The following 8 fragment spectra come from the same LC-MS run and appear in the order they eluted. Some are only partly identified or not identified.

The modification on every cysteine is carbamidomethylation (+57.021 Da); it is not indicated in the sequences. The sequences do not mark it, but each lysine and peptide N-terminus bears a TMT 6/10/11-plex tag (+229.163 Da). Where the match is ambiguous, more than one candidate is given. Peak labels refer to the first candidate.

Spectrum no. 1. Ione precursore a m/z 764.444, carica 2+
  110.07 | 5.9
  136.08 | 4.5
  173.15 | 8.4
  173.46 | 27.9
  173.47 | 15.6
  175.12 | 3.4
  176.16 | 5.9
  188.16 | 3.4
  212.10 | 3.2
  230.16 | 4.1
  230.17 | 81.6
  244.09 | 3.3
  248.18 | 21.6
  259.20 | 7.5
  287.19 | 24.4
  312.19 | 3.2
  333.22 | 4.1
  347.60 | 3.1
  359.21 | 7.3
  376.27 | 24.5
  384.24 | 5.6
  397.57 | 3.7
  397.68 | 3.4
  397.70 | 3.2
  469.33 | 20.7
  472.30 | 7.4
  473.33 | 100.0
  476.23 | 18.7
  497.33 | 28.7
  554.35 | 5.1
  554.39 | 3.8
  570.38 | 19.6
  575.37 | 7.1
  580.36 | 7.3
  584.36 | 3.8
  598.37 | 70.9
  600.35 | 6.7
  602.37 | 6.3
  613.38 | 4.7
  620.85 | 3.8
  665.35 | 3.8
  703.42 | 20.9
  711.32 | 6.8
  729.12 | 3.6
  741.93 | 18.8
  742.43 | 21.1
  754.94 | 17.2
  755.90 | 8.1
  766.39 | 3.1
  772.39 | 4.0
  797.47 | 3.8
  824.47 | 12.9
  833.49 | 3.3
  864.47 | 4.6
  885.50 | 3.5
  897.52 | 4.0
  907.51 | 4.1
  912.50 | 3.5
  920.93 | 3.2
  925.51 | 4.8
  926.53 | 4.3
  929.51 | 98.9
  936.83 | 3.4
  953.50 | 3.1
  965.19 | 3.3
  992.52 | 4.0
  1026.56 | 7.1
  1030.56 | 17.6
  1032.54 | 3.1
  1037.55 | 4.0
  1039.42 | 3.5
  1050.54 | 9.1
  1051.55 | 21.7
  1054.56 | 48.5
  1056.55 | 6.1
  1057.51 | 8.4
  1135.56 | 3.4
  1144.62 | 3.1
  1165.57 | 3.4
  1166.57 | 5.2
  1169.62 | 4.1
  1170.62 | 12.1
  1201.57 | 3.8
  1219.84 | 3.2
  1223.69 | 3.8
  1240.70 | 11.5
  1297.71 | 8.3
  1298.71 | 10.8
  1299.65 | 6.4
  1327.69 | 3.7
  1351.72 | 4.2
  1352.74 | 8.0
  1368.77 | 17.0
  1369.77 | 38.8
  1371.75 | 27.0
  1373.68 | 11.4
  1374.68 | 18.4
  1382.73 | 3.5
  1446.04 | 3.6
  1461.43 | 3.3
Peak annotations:
ion	m/z
whole tag	230.17
a1	259.20
b1	287.19
int(PLT)	312.19
y1	376.27
b2	384.24
a3	469.33
y2	473.33
b3	497.33
a4	570.38
b4-H2O	580.36
y3-H2O	584.36
b4	598.37
y3	602.37
y9++	620.85
y4	703.42
precursor-H2O++	754.94
b6	824.47
a7	897.52
b7-H2O	907.51
b7	925.51
y6	929.51
a8	1026.56
y7	1030.56
b8	1054.56
y9	1240.70
Putative peptide: GPLTPETEPK via the M+1 peak
Probability: 99%
Molecular formula: C63[13C]8H117N13[15N]2O21 | Residues whose order the peaks leave open: P5-E6

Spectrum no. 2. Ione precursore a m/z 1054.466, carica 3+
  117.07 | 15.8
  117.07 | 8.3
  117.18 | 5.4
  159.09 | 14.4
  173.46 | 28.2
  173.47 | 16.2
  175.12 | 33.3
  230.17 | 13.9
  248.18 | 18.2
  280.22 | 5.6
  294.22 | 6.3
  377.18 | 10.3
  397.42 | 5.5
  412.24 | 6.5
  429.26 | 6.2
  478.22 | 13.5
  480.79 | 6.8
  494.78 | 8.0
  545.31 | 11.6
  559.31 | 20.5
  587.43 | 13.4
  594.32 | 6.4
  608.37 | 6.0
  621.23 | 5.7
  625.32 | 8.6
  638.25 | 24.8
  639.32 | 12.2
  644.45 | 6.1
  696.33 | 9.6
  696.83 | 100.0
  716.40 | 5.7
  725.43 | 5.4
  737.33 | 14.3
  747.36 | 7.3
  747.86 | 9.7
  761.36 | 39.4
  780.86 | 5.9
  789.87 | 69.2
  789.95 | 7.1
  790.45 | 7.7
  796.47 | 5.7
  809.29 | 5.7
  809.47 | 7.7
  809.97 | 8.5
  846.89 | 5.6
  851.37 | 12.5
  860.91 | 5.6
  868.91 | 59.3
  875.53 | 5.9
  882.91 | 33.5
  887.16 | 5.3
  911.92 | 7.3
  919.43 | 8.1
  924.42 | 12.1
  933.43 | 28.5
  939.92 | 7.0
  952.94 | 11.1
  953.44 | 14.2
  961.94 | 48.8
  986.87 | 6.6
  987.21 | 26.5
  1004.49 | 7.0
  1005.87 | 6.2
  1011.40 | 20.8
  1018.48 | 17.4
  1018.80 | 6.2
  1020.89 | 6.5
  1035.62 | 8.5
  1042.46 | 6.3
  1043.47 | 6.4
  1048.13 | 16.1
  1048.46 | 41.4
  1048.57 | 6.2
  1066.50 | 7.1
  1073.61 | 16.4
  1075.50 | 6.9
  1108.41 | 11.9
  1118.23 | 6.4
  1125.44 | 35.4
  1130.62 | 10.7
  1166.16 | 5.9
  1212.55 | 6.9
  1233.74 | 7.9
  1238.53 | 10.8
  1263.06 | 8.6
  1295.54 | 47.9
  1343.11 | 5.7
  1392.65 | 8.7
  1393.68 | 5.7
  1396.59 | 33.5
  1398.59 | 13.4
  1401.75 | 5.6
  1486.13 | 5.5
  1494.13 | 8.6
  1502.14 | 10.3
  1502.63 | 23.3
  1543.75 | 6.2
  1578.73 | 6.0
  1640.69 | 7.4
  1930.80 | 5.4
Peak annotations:
ion	m/z
imm. W	159.09
y1	175.12
whole tag	230.17
b1++	294.22
y3	377.18
y4	478.22
b5++	494.78
b6++	559.31
b1	587.43
y5-NH3	621.23
y5	638.25
b7++	639.32
b2	644.45
b8++	696.83
y6	737.33
b9++	761.36
b10-H2O++	780.86
b10++	789.87
y7	851.37
b11++	882.91
b12-H2O++	924.42
b12++	933.43
b13-H2O++	952.94
b13-H2O++ iso1	953.44
b13++	961.94
y8	1011.40
b14++	1018.48
precursor-H2O+++	1048.13
precursor-NH3+++	1048.46
b15-H2O++	1066.50
b15++	1075.50
y9-NH3	1108.41
y9	1125.44
b17++	1212.55
y10	1238.53
y11	1295.54
b8	1392.65
y12	1396.59
b10	1578.73
Putative peptide: KGPSCECDEGWTGINCNVCTSDR via the M+1 peak
Probability: 99%
Molecular formula: C121[13C]8H204N36[15N]2O46S4 | Residues whose order the peaks leave open: P3-C5, S21-D22

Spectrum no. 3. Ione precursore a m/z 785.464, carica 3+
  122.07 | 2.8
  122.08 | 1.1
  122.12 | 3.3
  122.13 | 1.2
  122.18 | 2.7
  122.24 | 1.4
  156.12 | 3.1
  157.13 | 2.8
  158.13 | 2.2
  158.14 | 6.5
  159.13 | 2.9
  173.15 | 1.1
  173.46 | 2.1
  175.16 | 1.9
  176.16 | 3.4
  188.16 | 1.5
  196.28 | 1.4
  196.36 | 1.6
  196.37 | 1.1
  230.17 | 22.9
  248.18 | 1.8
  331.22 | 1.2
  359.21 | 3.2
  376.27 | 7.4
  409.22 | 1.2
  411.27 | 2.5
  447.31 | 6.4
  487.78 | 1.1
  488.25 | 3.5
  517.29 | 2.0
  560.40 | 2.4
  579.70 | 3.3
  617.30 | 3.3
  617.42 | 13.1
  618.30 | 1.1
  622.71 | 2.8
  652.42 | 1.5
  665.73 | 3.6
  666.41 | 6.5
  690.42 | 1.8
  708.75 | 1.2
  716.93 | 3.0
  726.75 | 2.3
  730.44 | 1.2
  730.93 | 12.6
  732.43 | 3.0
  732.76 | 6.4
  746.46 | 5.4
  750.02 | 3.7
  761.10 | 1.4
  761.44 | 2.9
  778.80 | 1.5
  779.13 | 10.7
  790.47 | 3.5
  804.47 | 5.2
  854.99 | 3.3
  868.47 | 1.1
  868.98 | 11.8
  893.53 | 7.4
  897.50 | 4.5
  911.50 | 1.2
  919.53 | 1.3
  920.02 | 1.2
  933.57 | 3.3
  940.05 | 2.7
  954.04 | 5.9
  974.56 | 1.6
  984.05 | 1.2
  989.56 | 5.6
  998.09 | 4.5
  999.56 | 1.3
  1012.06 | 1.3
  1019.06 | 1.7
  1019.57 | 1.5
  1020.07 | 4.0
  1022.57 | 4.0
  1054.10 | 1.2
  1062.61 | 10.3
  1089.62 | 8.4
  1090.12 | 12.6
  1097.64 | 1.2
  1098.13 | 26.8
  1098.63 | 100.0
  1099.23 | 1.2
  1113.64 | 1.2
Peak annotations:
ion	m/z
whole tag	230.17
a1	331.22
b1	359.21
y1	376.27
y2	447.31
b4++	487.78
b2	488.25
y3	560.40
y9+++	579.70
b3	617.30
y4	617.42
y10+++	622.71
y11+++	665.73
b5++	666.41
y8++	690.42
b6++	730.93
y5	746.46
precursor-H2O+++	779.13
b7++	804.47
b8++	868.98
y6	893.53
b9++	897.50
y10++	933.57
b10++	954.04
b4	974.56
b11++	989.56
y11++	998.09
y7	1022.57
Putative peptide: EEEKKEFEGLAK via the M+1 peak
Probability: 99%
Molecular formula: C95[13C]16H181N19[15N]4O31 | Residues whose order the peaks leave open: none

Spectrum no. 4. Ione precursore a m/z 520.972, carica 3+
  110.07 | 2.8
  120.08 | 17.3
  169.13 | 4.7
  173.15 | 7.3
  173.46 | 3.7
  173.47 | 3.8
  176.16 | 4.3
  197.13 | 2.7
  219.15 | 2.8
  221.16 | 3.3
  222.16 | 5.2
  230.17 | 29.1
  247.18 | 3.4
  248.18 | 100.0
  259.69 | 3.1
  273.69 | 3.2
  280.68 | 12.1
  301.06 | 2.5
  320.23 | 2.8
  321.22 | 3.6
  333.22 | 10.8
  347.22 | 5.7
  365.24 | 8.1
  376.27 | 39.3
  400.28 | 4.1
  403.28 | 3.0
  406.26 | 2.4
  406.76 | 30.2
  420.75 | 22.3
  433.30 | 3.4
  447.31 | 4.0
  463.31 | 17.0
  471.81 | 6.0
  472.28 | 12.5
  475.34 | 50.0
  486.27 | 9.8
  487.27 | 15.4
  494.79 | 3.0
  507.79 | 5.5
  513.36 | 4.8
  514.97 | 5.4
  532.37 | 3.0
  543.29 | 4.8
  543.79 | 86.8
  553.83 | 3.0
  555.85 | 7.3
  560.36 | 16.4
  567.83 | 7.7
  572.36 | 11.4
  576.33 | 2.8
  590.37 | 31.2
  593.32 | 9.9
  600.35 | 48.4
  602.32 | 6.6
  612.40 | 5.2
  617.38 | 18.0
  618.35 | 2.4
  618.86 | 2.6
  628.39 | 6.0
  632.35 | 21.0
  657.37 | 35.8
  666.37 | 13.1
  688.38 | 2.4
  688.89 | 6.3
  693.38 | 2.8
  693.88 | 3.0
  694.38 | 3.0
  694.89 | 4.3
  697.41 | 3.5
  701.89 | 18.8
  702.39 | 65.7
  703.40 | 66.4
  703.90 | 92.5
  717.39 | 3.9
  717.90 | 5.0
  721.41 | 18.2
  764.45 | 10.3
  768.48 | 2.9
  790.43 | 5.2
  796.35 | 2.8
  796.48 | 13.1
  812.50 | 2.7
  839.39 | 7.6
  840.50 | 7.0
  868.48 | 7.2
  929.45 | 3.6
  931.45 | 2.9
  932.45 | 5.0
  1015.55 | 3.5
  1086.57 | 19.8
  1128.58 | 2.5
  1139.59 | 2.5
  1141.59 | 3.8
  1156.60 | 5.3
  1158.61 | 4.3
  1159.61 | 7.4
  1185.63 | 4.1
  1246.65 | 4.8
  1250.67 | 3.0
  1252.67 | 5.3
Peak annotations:
ion	m/z
imm. F	120.08
whole tag	230.17
y3++	280.68
y1	376.27
y2	463.31
y7-NH3++	472.28
b3	487.27
precursor-NH3+++	514.97
y3	560.36
a4	572.36
b4	600.35
y4	617.38
b5	697.41
y5	764.45
a6	768.48
b6	796.48
Putative peptide: EAGIPVFGPSK via the M+1 peak
Probability: 90%
Molecular formula: C67[13C]8H120N14[15N]2O19 | Residues whose order the peaks leave open: E1-G3

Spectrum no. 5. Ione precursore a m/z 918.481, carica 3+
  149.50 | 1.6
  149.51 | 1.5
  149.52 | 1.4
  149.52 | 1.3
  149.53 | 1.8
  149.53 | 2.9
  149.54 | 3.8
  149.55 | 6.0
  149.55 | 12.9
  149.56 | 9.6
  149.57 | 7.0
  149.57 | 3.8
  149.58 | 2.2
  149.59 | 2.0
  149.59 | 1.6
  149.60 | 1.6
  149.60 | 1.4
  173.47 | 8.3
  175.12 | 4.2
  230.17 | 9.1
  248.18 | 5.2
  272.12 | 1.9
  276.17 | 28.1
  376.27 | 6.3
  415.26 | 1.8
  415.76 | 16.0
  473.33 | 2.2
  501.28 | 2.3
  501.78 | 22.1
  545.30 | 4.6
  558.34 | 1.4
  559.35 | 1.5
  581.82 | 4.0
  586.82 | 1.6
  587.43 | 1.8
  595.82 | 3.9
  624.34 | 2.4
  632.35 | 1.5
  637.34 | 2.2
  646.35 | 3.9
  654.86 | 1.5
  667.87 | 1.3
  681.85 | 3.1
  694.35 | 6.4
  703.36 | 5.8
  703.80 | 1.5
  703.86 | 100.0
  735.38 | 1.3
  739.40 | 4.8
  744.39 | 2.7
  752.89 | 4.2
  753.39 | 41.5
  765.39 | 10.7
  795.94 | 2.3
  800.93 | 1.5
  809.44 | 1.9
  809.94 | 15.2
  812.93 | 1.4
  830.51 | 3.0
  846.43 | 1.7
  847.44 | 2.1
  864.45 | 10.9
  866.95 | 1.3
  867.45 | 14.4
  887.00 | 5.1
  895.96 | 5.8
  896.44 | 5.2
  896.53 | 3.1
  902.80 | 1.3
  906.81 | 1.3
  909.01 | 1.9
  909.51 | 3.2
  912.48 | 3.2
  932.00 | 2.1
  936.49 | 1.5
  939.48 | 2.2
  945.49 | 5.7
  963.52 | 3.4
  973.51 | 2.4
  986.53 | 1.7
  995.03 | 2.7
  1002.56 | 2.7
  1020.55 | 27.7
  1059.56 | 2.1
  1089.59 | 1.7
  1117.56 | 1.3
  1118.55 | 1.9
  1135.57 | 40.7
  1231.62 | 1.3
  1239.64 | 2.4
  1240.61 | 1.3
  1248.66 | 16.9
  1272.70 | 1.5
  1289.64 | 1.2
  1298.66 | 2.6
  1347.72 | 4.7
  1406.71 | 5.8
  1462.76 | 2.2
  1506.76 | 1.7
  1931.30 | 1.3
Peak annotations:
ion	m/z
y1	175.12
whole tag	230.17
int(N[+0.9840]GV)	272.12
y2	276.17
b3++	415.76
b5++	501.78
b6++	545.30
b7-H2O++	586.82
b1	587.43
b7++	595.82
b8++	646.35
y6	694.35
b9++	703.86
b10-H2O++	744.39
b10++	753.39
y7	765.39
b11-H2O++	800.93
b11++	809.94
b3	830.51
y8	864.45
b12++	867.45
b13++	895.96
precursor-H2O+++	912.48
b14-H2O++	936.49
b14++	945.49
y9	963.52
b15++	995.03
b5	1002.56
y10	1020.55
b6	1089.59
y11-H2O	1117.56
y11-NH3	1118.55
y11	1135.57
b20++	1239.64
y12	1248.66
y13	1347.72
b9	1406.71
y14	1462.76
Putative peptide: KQDGDSTTDVIN[+0.9840]GVVAGVFDTR
Probability: 99%
Molecular formula: C112[13C]8H195N29[15N]2O42 | Residues whose order the peaks leave open: Q2-D3, G4-D5, G17-D20

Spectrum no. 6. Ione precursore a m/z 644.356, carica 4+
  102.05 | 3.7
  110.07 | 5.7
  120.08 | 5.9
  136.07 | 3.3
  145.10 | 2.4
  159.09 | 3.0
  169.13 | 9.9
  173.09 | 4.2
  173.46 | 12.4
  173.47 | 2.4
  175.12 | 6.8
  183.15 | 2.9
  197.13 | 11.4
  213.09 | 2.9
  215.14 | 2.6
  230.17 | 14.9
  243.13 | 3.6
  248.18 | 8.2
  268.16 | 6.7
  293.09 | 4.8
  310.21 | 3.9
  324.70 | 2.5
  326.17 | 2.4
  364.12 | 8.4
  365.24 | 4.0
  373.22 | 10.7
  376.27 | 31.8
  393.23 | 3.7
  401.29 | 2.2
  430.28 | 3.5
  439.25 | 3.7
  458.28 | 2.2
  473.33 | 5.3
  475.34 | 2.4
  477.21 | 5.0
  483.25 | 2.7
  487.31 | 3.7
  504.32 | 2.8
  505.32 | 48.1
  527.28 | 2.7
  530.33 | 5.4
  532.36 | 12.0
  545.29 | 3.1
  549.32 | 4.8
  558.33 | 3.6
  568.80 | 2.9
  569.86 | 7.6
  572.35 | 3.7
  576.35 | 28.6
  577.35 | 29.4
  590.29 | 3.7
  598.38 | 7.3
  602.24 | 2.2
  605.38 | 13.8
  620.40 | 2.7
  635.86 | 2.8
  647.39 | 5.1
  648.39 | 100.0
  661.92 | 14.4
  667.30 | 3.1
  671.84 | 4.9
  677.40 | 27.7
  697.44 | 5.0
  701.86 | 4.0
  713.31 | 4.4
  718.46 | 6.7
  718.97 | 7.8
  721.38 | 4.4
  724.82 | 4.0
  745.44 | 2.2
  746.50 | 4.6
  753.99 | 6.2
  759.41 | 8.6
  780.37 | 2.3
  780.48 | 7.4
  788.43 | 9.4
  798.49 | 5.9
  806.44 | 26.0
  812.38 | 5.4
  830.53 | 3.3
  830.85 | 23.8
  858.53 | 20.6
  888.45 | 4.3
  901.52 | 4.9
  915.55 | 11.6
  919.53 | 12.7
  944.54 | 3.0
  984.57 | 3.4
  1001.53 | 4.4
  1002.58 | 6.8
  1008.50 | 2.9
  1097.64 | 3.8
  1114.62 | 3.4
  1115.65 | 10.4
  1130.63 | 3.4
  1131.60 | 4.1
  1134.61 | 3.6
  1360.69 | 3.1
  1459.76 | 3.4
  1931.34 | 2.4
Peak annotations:
ion	m/z
imm. E	102.05
imm. Y	136.07
int(TA-CO)	145.10
int(VP-CO)	169.13
int(TA)	173.09
int(VP)	197.13
int(IE-CO)	215.14
whole tag	230.17
int(IE)	243.13
int(PLG)	268.16
int(PVI)	310.21
a1	365.24
y1	376.27
b1	393.23
int(PVIE)	439.25
int(PLGSQ)	483.25
y2-H2O	487.31
y2	505.32
y8-H2O++	549.32
y8++	558.33
y3	576.35
b3	577.35
a4	620.40
b4	648.39
y4	677.40
b5	745.44
y5-H2O	788.43
y5	806.44
a6	830.53
b6	858.53
y6-H2O	901.52
b7	915.55
y6	919.53
b8-H2O	984.57
b8	1002.58
y8-H2O	1097.64
y8	1115.65
b9	1130.63
b11	1360.69
b12	1459.76
Putative peptide: YIAAPLGSQN[+0.9840]DVPVIETAEK
Probability: 80%
Runners-up: YIAAPLGSQ[+0.9840]NDVPVIETAEK (5%)

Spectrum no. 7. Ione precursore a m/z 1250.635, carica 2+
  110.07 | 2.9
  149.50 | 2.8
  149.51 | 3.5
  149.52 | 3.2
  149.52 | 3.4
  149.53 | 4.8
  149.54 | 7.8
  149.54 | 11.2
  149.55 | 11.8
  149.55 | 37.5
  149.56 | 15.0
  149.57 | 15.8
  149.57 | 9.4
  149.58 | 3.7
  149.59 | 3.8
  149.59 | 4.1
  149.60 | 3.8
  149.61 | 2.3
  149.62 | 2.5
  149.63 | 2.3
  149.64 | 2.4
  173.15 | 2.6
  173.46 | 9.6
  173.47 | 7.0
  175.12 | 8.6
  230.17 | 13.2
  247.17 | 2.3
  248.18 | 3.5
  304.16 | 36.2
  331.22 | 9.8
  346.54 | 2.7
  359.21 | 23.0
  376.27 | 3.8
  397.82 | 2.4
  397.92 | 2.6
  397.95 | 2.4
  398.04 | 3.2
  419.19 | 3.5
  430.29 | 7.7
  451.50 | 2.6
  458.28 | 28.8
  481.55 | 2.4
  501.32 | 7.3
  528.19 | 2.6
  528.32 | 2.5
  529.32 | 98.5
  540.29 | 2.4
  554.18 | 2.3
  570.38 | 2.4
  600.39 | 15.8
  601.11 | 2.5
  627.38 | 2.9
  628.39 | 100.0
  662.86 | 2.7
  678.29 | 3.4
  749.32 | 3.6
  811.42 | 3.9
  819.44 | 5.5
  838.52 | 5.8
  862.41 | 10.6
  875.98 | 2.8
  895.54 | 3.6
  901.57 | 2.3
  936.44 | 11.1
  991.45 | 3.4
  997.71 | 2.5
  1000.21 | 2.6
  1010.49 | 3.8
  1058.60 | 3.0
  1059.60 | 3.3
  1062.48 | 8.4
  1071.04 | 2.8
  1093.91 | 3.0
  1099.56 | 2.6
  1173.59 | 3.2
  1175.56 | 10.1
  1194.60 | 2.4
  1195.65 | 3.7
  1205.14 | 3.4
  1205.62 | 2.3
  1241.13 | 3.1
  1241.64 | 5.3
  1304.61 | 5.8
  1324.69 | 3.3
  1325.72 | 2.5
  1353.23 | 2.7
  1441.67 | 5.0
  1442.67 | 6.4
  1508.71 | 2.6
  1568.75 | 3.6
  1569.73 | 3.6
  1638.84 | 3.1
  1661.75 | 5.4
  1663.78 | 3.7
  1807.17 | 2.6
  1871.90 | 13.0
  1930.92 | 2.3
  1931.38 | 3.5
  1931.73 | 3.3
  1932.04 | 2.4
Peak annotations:
ion	m/z
imm. H	110.07
y1	175.12
whole tag	230.17
y2	304.16
a1	331.22
b1	359.21
y3	419.19
a2	430.29
b2	458.28
a3	501.32
b3	529.32
a4	600.39
b4	628.39
b10++	662.86
y5	678.29
y6	749.32
b13++	819.44
b6	838.52
y7	862.41
b14++	875.98
b7	895.54
y16++	936.44
y8	991.45
b8	1058.60
b8 iso1	1059.60
y9	1062.48
y19++	1071.04
y10	1175.56
precursor-H2O++	1241.13
precursor-NH3++	1241.64
y11	1304.61
b10	1324.69
y12	1441.67
y12 iso1	1442.67
y14	1661.75
y16	1871.90
Putative peptide: EVAVPIGYHELAELACVDER via the M+1 peak
Probability: 99%
Molecular formula: C107[13C]4H176N27[15N]O35S | Residues whose order the peaks leave open: P5-I6, C16-V17

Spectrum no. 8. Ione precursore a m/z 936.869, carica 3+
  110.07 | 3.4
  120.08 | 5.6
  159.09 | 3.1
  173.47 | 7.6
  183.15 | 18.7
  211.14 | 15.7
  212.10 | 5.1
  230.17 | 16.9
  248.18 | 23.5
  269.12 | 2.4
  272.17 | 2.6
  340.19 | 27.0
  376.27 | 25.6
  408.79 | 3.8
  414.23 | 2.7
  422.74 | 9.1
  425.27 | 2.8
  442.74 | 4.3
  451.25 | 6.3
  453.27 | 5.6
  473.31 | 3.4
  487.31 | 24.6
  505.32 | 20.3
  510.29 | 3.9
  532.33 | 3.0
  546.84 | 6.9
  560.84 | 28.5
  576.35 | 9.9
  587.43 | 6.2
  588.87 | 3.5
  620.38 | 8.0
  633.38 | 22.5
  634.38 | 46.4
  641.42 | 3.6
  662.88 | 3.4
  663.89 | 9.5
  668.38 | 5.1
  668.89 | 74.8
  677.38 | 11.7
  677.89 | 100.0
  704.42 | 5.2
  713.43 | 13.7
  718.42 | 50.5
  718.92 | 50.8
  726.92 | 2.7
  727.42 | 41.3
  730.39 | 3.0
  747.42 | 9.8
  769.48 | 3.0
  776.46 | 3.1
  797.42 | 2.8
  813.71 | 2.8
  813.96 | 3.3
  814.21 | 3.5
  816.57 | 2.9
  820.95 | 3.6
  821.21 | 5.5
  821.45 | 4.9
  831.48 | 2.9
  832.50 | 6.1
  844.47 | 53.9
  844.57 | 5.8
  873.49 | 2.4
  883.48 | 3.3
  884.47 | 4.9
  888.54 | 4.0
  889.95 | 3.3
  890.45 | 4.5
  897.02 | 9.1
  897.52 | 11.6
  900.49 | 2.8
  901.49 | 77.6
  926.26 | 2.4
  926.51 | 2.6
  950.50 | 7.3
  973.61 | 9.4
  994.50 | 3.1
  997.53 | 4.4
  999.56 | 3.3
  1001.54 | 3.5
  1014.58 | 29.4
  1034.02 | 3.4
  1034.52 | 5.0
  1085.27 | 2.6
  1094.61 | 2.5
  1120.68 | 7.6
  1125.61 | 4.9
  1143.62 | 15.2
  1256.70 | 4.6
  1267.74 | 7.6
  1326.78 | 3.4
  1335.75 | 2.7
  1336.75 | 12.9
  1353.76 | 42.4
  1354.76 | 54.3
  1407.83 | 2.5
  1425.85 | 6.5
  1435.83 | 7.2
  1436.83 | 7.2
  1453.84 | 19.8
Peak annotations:
ion	m/z
imm. F	120.08
int(PI-CO)	183.15
int(PI)	211.14
int(PN)	212.10
whole tag	230.17
int(GPN)	269.12
int(PIE)	340.19
y1	376.27
y6-NH3++	414.23
y6++	422.74
y7-NH3++	442.74
y7++	451.25
int(PIEL)	453.27
b5++	487.31
y2	505.32
int(PIELG)	510.29
b6++	560.84
y3	576.35
b1	587.43
y4	633.38
b7++	634.38
y11-H2O++	668.38
b8-H2O++	668.89
y11++	677.38
b8++	677.89
b9-H2O++	718.42
b9-H2O++ iso1	718.92
b9++	727.42
y5-NH3	730.39
y5	747.42
a4	816.57
b11++	832.50
y6	844.47
b4	844.57
y7-H2O	883.48
y7-NH3	884.47
b12++	897.02
b12++ iso1	897.52
y7	901.49
b5	973.61
y8	1014.58
b6	1120.68
y9-H2O	1125.61
y9	1143.62
y10	1256.70
b7	1267.74
a8	1326.78
y11-H2O	1335.75
y11-H2O iso1	1336.75
y11	1353.76
b8	1354.76
a9	1425.85
b9-H2O	1435.83
b9-H2O iso1	1436.83
b9	1453.84
Putative peptide: KTGVEFFSVPIELGPNGAEK via the M+2 peak
Probability: 99%
Molecular formula: C121[13C]12H211N26[15N]3O36 | Residues whose order the peaks leave open: T2-V4

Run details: The biological material was derived from Thermochaetoides thermophila. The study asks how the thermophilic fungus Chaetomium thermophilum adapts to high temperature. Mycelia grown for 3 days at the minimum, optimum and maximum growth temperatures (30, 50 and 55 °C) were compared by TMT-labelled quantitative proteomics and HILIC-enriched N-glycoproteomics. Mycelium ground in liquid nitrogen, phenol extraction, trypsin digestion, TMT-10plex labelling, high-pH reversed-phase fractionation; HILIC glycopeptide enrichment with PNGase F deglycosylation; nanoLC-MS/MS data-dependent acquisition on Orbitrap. Recorded for this sample: strain: CGMCC 3.17990; material: mycelium; medium: CCM medium; time: 3 days growth; temperature: 30, 50 and 55 °C mixed in one TMT set; fraction: 11. Proteins were digested with trypsin. The instrument was Q Exactive Plus, and the fragmentation method was HCD.